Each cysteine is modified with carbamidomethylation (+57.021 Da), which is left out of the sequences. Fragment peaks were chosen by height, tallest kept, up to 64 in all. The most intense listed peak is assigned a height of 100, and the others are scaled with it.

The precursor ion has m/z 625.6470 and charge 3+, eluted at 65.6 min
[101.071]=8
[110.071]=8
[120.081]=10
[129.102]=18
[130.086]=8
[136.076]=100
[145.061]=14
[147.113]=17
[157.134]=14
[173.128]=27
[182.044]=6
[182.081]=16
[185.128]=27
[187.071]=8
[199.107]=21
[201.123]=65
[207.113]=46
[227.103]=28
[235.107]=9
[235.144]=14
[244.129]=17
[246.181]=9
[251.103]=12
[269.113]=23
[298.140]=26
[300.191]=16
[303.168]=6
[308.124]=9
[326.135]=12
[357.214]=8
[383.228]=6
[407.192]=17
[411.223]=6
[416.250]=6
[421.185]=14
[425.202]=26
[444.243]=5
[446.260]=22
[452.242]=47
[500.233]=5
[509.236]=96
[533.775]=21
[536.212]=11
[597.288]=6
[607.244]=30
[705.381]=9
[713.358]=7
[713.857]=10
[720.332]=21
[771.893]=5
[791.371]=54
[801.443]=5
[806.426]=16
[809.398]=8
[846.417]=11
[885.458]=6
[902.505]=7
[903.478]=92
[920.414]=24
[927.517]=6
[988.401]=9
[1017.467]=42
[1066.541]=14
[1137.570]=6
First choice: SGSTVQEFHTGIDNGVVK - 0.85
Calculated monoisotopic mass: 1873.9170 Da
Intensity explained: 13%
Bonds covered: 7 of 17
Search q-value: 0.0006
Observed mass: 1873.919 Da
Termini: one end was not made by the enzyme
Order not shown by the fragments: S1-G2, S3-T4, V5-H9, G11-G15
Ions assigned: 101.07 -> immonium Q, 110.07 -> immonium H, 120.08 -> immonium F, 129.10 -> y1-H2O, 130.09 -> y1-NH3, 145.06 -> b2, 147.11 -> y1, 173.13 -> y3++, 246.18 -> y2, 713.36 -> y13-H2O++, 713.86 -> y13-NH3++, 771.89 -> y14++, 801.44 -> y8, 885.46 -> y9-NH3, 902.51 -> y9

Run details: Proteins were proteolysed with trypsin. These are HCD spectra.